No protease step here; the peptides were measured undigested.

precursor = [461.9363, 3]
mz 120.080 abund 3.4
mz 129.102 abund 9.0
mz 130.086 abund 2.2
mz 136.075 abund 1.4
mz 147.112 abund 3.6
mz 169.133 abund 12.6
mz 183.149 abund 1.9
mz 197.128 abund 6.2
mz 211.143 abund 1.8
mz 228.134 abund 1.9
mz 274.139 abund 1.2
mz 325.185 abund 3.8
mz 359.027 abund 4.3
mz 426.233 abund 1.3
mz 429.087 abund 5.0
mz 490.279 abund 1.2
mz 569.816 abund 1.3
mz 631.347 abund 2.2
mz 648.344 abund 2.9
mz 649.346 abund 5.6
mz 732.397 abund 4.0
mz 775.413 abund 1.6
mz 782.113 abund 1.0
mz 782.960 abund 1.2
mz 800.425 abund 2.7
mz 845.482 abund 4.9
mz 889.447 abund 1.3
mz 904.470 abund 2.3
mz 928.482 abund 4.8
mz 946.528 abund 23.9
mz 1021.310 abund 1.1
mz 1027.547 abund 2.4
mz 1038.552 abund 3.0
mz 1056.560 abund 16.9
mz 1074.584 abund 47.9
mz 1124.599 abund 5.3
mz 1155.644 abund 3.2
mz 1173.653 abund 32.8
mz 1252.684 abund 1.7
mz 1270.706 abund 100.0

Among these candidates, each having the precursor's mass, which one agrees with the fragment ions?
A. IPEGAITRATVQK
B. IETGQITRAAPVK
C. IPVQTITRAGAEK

C, sequence IPVQTITRAGAEK. Matched b and y ion counts: 4 for A, 3 for B and 9 for C.

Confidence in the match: 99%
Fragment ions: y12 (1270.706); y10 (1074.584); y11 (1173.653); y9 (946.528); internal PV-CO (169.133); y1-H2O (129.102); internal PV (197.128); y8 (845.482); y7 (732.397); internal PVQ (325.185); y1 (147.112); y11-H2O (1155.644); y1-NH3 (130.086); y6 (631.347); internal VQ (228.134); a2 (183.149); b2 (211.143); y12-H2O (1252.684); internal PVQT (426.233)